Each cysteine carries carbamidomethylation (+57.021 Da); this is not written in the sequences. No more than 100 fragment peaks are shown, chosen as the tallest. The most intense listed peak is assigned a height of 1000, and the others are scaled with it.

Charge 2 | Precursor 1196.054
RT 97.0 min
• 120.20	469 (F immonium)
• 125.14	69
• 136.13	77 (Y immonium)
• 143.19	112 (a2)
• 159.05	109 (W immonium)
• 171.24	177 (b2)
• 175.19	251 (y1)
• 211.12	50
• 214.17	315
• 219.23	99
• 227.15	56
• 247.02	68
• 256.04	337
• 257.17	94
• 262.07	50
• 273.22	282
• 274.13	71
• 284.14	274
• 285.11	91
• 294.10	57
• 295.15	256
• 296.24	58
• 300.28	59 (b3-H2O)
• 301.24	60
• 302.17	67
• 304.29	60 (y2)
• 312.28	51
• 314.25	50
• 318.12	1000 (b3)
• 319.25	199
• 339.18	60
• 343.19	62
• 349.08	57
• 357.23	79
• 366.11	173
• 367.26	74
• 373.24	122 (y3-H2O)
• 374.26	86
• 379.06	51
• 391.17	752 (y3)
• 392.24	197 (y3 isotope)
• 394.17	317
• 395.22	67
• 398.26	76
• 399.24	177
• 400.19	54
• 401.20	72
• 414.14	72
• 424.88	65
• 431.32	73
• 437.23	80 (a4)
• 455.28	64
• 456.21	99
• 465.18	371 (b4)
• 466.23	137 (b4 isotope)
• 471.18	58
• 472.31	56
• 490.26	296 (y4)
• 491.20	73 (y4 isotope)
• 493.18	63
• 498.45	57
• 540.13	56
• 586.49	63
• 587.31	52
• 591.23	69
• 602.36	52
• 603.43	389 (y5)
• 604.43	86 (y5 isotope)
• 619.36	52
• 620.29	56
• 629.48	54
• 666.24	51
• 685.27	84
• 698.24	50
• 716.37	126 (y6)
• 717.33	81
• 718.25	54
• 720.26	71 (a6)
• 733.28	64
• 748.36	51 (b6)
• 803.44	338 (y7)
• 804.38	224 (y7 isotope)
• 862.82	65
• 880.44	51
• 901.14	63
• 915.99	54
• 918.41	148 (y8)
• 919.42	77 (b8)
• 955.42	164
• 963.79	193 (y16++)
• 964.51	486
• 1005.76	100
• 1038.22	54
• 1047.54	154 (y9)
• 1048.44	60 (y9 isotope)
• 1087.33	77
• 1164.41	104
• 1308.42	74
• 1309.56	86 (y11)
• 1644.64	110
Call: VAFM[+15.9949]PWNGYN[+0.9840]FEDSILVSER
Estimated confidence: uncertain, 60%
Lower-ranked matches: VAFM[+15.9949]PWN[+0.9840]GYNFEDSILVSER [outside chance, 25%]
Too few site-determining ions to place the modification firmly.
Precursor neutral mass: 2390.093 Da

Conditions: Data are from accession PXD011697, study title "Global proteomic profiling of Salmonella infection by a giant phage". The specimen is from Salmonella phage SPN3US. The sample: material: cells; medium: M9CA medium with glucose. The enzyme used for digestion was trypsin. Mass spectrometer: Orbitrap Fusion Lumos. Low-resolution MS/MS; allow 0.5 m/z on fragment masses.